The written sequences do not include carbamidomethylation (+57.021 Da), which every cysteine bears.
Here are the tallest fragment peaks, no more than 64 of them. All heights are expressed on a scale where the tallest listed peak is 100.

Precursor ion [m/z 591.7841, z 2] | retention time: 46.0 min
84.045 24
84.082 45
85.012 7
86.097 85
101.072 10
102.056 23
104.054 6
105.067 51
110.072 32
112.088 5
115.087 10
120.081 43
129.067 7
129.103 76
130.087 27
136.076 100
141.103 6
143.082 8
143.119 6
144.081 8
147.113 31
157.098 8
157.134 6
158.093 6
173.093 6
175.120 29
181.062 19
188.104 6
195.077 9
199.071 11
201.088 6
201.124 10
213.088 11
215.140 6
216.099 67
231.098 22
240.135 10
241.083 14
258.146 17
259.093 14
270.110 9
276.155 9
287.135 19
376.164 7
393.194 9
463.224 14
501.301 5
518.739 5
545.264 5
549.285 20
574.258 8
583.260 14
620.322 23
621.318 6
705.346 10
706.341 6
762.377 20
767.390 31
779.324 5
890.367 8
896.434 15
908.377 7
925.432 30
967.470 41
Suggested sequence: SQAEFAGVSMR
Confidence: confident, 99%
PTMs: none
Error: +3.2 ppm
Intensity explained: 33%
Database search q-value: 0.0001
Precursor neutral mass: 1181.554 Da
Residues whose order the peaks leave open: S1-Q2, G7-V8, S9-M10
What each peak is: E-18 immonium (84.045) | Q immonium (101.072) | E immonium (102.056) | M immonium (104.054) | R-17 immonium (112.088) | F immonium (120.081) | y1-17 (158.093) | y1 (175.120) | a2 (188.104) | b2-17 (199.071) | b2 (216.099) | b3-17 (270.110) | b3 (287.135) | y3-17 (376.164) | y3 (393.194) | y5 (549.285) | y6 (620.322) | y7 (767.390) | y8 (896.434) | y9 (967.470)

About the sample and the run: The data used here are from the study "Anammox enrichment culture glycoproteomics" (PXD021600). The study covers Candidatus Kuenenia stuttgartensis and Candidatus Brocadia sapporoensis. Experimental condition: material: enrichment culture biomass. Proteins were cut into peptides with trypsin. MS2 spectra: HCD, acquired on Q Exactive.